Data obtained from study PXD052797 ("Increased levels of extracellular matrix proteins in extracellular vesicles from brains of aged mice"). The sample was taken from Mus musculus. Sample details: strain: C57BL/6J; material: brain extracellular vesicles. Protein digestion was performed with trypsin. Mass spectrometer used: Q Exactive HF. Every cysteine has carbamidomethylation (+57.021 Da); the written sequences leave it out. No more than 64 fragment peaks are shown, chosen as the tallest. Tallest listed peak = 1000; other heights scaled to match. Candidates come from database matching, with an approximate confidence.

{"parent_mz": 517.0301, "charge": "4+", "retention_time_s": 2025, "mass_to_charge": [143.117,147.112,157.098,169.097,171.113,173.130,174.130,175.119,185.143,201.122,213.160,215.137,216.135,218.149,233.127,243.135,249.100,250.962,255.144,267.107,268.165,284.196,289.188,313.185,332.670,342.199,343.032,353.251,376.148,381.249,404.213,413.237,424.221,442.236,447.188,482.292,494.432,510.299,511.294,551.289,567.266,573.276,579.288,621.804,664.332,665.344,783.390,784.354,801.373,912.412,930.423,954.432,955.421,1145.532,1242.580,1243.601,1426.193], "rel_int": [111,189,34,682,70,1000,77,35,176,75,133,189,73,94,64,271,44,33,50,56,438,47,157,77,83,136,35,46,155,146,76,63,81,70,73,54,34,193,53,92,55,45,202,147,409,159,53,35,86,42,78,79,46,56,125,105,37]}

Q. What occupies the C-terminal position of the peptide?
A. Lysine (K).

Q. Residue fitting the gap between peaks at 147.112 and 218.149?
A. The gap comes to 71.037. The residue that fits is alanine (A), residue mass 71.037.

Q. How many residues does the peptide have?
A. It has 19 residues.

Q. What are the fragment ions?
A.
- 147.112: y1
- 173.130: a2
- 201.122: b2
- 218.149: y2
- 268.165: internal PAV
- 284.196: internal AVL
- 289.188: y3
- 313.185: internal PSK
- 332.670: y6++
- 342.199: internal VLE
- 376.148: internal PYD
- 381.249: internal IPAV
- 404.213: y4
- 413.237: internal AVLE
- 447.188: internal PYDA
- 573.276: y10++
- 579.288: internal PSKEH
- 621.804: y11++
- 664.332: y6
- 783.390: y7-H2O
- 784.354: y7-NH3
- 801.373: y7
- 912.412: y8-H2O
- 930.423: y8

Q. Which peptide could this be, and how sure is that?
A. SIPAVLEIPSKEHPYDAAK [0.99]

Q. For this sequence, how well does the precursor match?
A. The mass error is +1.0 ppm, as the calculated m/z is 517.0296.